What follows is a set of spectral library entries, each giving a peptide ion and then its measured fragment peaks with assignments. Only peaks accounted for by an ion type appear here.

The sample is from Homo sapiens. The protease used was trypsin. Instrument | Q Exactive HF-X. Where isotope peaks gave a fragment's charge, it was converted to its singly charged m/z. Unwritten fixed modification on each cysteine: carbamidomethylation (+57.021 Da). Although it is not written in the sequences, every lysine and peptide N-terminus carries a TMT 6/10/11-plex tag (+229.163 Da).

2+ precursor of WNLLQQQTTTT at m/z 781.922
101.071,0.26 Imm-Q
102.055,0.05 y1-H2O+
120.065,0.05 y1+
159.092,0.04 Imm-W
203.103,0.25 y2-H2O+
221.113,0.13 y2+
230.170,0.95 tag ion
416.249,0.15 b1+
530.293,0.53 b2+
615.381,0.22 a3+
643.376,1.00 b3+
728.465,0.10 a4+
756.460,0.93 b4+
856.523,0.11 a5+
866.508,0.04 b5-H2O+
884.519,0.64 b5+
984.583,0.05 a6+
1012.578,0.25 b6+
1140.636,0.09 b7+
Probability correct: 0.99